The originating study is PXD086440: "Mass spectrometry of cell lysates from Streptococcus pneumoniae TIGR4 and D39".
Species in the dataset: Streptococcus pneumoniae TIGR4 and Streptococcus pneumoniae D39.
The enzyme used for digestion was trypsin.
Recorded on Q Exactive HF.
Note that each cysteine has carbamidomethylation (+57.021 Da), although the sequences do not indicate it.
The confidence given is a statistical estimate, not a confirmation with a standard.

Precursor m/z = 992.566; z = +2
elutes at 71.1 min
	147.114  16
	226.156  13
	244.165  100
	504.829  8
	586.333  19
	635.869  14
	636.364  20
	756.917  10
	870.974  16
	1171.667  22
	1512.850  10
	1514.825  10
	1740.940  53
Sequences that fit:
1. ITQHRPLPVEVLELDPK [0.90]
Mods: none
Elemental formula: C90H150N24O26
Calculated mass: 1983.1153 Da
Bonds covered: 6 of 16
Source protein: Pyruvate oxidase (spxB, Q54970)
Neutral mass: 1983.117 Da
Residues the ladder does not order: I1-R5, P6-E10, L12-E13, L14-D15
Identified fragments: 147.11 y1+; 226.16 y2-H2O+; 244.17 y2+; 586.33 b10++; 635.87 b11++; 636.36 b5+; 756.92 b13++; 870.97 b15++; 1171.67 b10+; 1512.85 b13+; 1740.94 b15+